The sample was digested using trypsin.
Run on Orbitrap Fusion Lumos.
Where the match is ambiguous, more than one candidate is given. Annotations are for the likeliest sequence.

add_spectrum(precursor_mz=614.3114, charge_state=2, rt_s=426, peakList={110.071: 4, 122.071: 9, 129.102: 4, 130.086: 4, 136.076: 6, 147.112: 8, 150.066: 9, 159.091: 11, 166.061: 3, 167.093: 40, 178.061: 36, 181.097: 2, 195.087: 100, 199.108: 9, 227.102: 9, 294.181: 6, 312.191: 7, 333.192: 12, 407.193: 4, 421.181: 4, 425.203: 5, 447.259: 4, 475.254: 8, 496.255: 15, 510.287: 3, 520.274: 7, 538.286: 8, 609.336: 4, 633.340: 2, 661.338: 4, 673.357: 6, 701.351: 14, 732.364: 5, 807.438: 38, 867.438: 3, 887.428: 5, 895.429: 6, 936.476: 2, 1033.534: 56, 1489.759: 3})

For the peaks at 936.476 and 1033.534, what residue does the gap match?
For a gap of 97.058, the match is proline (P), with residue mass 97.053.

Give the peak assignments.
110.071 = imm. H, 129.102 = y1-H2O+, 130.086 = y1-NH3+, 136.076 = imm. Y, 147.112 = y1+, 159.091 = imm. W, 167.093 = a2+, 181.097 = internal PT-H2O, 195.087 = b2+, 199.108 = internal PT, 227.102 = internal PE, 294.181 = internal PTI-H2O, 312.191 = internal PTI, 333.192 = y2+, 421.181 = b4+, 425.203 = internal PEPT, 475.254 = internal PTIY, 496.255 = y3+, 538.286 = internal PEPTI, 609.336 = y4+, 701.351 = internal PEPTIY, 732.364 = b7+, 807.438 = y6+, 867.438 = a8+, 895.429 = b8+, 936.476 = y7+, 1033.534 = y8+

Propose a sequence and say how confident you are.
#1 GHPEPTIYWK	0.99

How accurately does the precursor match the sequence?
We calculate m/z 614.3115, so the error is -0.1 ppm.